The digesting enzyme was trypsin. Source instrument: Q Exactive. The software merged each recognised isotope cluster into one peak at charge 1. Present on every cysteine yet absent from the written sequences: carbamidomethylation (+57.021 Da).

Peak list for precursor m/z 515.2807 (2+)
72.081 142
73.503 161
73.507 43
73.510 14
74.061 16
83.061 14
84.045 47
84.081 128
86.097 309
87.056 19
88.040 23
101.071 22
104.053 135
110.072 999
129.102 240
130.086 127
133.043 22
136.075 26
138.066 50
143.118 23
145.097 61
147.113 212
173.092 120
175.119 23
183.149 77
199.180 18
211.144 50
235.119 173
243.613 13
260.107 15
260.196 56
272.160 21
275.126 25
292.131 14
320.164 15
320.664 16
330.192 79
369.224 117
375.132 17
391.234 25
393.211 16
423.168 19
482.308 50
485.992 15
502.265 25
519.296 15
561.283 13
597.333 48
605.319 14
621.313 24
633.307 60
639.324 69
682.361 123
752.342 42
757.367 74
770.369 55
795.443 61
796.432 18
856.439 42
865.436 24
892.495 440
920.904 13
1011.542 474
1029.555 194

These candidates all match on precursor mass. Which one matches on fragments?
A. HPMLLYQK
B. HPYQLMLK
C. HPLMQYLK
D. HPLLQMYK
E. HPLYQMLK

E

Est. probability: 99%
Peak identities: {"imm. H": 110.072, "y7": 892.495, "imm. L/I": 86.097, "y1-18": 129.102, "y1": 147.113, "prec": 1029.555, "b2": 235.119, "imm. M": 104.053, "imm. K-17": 84.081, "y1-17": 130.086, "y5": 682.361, "b3-18": 330.192, "internal-PL-28": 183.149, "b5": 639.324, "y6": 795.443, "internal-PLYQM": 633.307, "y2": 260.196, "b6": 770.369, "internal-PL": 211.144, "imm. Q-17": 84.045, "imm. Y": 136.075, "y3": 391.234, "y4-17": 502.265, "b5-18": 621.313, "b7-18": 865.436, "imm. Q": 101.071, "internal-YQM": 423.168, "y4": 519.296, "b5^2+": 320.164, "internal-QM": 260.107, "internal-YQ": 292.131}